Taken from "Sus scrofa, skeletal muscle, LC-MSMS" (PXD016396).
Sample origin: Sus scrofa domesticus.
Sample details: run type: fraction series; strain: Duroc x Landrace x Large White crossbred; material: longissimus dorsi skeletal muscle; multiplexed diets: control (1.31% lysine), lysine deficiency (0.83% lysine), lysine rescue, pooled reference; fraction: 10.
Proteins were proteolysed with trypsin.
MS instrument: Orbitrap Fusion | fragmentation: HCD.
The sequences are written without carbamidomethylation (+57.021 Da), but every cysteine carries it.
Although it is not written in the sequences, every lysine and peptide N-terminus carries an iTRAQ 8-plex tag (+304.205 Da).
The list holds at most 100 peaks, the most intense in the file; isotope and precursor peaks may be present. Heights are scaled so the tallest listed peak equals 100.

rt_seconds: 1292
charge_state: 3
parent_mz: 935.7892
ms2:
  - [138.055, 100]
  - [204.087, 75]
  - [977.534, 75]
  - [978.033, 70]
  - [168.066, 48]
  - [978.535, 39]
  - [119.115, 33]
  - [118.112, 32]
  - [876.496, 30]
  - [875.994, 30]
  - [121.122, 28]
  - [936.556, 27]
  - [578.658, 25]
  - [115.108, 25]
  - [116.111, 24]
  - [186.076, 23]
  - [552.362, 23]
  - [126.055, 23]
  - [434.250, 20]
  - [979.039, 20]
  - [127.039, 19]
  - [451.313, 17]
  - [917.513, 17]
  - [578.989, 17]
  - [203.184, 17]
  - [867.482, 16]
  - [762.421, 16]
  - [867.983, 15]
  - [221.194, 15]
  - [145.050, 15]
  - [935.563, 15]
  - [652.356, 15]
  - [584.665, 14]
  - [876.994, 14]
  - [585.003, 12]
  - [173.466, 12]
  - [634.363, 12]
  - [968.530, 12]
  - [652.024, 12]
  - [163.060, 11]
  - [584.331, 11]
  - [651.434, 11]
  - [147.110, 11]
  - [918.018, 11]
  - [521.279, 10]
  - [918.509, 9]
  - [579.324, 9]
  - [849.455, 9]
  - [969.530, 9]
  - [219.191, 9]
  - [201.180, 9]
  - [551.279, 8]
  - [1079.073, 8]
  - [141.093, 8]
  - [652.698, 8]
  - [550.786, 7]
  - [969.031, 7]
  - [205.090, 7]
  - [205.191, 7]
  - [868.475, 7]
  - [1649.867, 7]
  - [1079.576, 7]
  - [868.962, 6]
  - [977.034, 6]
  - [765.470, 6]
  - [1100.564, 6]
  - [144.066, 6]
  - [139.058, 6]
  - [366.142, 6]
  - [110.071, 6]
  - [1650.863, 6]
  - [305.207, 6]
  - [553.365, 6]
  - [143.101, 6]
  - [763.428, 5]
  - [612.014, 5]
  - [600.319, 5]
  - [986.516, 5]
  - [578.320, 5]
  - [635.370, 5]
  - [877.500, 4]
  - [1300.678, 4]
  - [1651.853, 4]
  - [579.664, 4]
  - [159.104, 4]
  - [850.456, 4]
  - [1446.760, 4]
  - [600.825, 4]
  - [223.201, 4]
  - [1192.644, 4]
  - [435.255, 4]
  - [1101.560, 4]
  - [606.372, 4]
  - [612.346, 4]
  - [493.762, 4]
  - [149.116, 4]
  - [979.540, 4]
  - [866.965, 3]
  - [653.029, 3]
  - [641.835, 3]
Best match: ESLQSHN[+1054.3700]VTK [90%]
Chemical formula: C101[13C]14H193N23[15N]2O54; Calculated monoisotopic mass: 2804.3535 Da; Intensity explained: 68%; Bond coverage: 9 of 9; Protein: Triadin (TRDN, A0A4X1TLS9); Species: Sus scrofa; Precursor neutral mass: 2804.346 Da
Annotation:
- H immonium, 110.071
- reporter ion, 115.108
- reporter ion, 116.111
- reporter ion, 118.112
- reporter ion, 119.115
- reporter ion, 121.122
- HexNAc fragment, 138.055
- HexNAc fragment iso1, 139.058
- HexNAc fragment, 144.066
- HexNAc-2H2O, 168.066
- HexNAc-H2O, 186.076
- HexNAc, 204.087
- HexNAc iso1, 205.090
- HexHexNAc, 366.142
- b1, 434.250
- b1 iso1, 435.255
- y1, 451.313
- b6 2+, 493.762
- b2, 521.279
- b7 2+, 550.786
- y2, 552.362
- y2 iso1, 553.365
- Y0 3+, 584.331
- Y0 3+ iso1, 584.665
- Y0 3+ iso2, 585.003
- b8 2+, 600.319
- b8 2+ iso1, 600.825
- a3, 606.372
- b3, 634.363
- b3 iso1, 635.370
- b9-H2O 2+, 641.835
- y3, 651.434
- Y1 3+, 652.024
- Y1 3+ iso1, 652.356
- b4, 762.421
- b4 iso1, 763.428
- y4, 765.470
- b5, 849.455
- b5 iso1, 850.456
- Y0 2+, 875.994
- Y0 2+ iso1, 876.496
- Y0 2+ iso2, 876.994
- Y0 2+ iso3, 877.500
- Y1 2+, 977.534
- Y1 2+ iso1, 978.033
- Y1 2+ iso2, 978.535
- Y1 2+ iso3, 979.039
- b6, 986.516
- Y2 2+, 1079.073
- Y2 2+ iso1, 1079.576
- b7, 1100.564
- b7 iso1, 1101.560
- b9, 1300.678